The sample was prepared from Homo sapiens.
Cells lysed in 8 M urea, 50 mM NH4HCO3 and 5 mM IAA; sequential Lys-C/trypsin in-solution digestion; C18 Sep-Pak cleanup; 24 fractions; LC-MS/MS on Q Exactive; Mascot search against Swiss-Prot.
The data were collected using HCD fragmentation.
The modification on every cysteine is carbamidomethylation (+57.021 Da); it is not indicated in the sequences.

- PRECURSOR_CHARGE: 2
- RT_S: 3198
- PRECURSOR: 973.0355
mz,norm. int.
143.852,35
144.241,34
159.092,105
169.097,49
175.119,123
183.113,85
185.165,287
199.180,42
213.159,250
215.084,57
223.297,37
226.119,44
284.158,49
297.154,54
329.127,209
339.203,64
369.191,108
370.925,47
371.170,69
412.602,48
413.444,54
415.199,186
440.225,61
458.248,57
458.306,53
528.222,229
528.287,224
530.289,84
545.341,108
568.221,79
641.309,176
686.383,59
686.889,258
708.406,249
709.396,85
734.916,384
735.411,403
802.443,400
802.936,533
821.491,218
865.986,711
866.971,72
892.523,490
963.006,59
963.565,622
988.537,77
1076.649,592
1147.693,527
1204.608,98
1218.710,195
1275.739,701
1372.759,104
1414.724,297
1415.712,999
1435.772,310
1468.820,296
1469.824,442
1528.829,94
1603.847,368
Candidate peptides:
1) LVEPACGAALAAIYSGLLR (prob. 99%)
Elemental formula: C87H145N23O25S | Theoretical neutral mass: 1944.0503 Da | Error: +3.2 ppm | Matched intensity: 48% | Protein match: Serine dehydratase-like (SDSL, Q96GA7) | Taxon: Homo sapiens | Observed mass: 1944.056 Da | Order not fixed by the main ion series: L1-V2, P4-A5, G16-L18
Marked peaks: 169.097: internal-PA, 175.119: y1, 185.165: a2, 213.159: b2, 329.127: internal-PAC, 458.306: y4, 528.222: internal-PACGAA, 545.341: y5, 708.406: y6, 709.396: y14-H2O++, 802.443: y16++, 821.491: y7, 866.971: y17++, 892.523: y8, 963.565: y9, 1076.649: y10, 1147.693: y11, 1218.710: y12, 1275.739: y13, 1435.772: y14, 1603.847: y16